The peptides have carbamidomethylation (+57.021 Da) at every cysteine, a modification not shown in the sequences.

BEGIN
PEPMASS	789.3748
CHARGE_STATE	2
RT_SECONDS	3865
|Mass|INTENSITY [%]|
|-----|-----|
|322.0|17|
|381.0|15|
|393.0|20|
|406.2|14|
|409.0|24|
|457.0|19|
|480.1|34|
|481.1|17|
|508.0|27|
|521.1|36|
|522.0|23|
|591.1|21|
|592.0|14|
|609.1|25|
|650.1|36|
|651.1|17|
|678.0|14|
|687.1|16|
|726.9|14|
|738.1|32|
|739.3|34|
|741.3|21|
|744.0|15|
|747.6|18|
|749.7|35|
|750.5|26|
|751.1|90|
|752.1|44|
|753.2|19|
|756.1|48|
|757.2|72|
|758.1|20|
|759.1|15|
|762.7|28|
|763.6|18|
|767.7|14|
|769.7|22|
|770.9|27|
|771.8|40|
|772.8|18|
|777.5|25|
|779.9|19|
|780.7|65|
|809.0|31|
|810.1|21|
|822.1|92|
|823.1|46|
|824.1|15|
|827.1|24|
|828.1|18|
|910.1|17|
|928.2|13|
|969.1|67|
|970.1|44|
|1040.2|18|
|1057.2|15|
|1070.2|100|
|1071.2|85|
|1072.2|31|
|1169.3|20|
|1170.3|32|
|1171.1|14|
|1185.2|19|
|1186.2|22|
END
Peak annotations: 322.0 (y2), 393.0 (y3), 521.1 (y4), 650.1 (y5), 751.1 (y6), 822.1 (y7), 969.1 (y8), 1070.2 (y9), 1169.3 (y10), 687.1 (y12++), 409.0 (b4), 508.0 (b5), 609.1 (b6), 756.1 (b7), 827.1 (b8), 928.2 (b9), 1057.2 (b10), 1185.2 (b11), 591.1 (b6-H2O), 910.1 (b9-H2O), 381.0 (a4), 651.1 (y5 isotope), 752.1 (y6 isotope), 823.1 (y7 isotope), 970.1 (y8 isotope), 1071.2 (y9 isotope)
Rank 1: GFGFVTFATEQAM[+15.9949]R - high
Modifications: oxidation on M13 | Elemental formula: C71H104N18O21S | Calculated monoisotopic mass: 1576.7344 Da | Precursor mass error: +0.4 ppm | Share of listed intensity explained: 51% | Cleavages seen: 10 of 13 | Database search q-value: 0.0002 | Measured neutral mass: 1576.735 Da | Order not shown by the fragments: G1-F2, G3-F4, M13-R14

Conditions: Enzyme used for proteolysis: trypsin. How were the ions fragmented? By CID. Fragment m/z values are accurate only to about 0.5.